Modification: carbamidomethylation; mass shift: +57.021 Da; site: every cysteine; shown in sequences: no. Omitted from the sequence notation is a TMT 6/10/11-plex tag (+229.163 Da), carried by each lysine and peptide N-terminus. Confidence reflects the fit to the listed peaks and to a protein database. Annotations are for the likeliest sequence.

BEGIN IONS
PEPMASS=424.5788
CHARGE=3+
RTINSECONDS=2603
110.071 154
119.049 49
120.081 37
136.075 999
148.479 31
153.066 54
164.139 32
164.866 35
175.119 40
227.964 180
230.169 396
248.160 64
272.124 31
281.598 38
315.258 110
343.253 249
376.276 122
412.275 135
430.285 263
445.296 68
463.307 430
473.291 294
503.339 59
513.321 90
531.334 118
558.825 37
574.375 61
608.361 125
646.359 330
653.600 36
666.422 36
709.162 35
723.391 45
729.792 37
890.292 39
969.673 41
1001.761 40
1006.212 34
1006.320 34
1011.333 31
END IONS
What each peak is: [(376.276, "y1"), (463.307, "y2"), (343.253, "b1"), (430.285, "b2"), (531.334, "b3"), (646.359, "b4"), (445.296, "y2-H2O"), (608.361, "y3-H2O"), (723.391, "y4-H2O"), (412.275, "b2-H2O"), (513.321, "b3-H2O"), (315.258, "a1"), (503.339, "a3"), (136.075, "immonium Y"), (230.169, "tag ion")]
Peptide matches:
1. LSTDYSK (99%)
Modified residues: only the fixed ones
Theoretical neutral mass: 1270.7175 Da
Explained intensity: 70%
Bonds covered: 6 of 6
Source protein: Tubulin alpha-4 chain (alphaTub67C, P06606)
Location: 168-174
Taxon: Drosophila melanogaster
Measured neutral mass: 1270.715 Da
Stretches of unproven order: none

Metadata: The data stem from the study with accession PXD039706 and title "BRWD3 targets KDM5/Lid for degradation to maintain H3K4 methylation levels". Species of origin: Drosophila melanogaster. Recorded for this sample: material: embryos; time: 18-24 h after egg laying; extract: anti-HA immunoprecipitation; mixed conditions: BRWD3-HA IP and Oregon-R control IP, 3 replicates each. Proteins were proteolysed with trypsin. Setup: Orbitrap Fusion, HCD.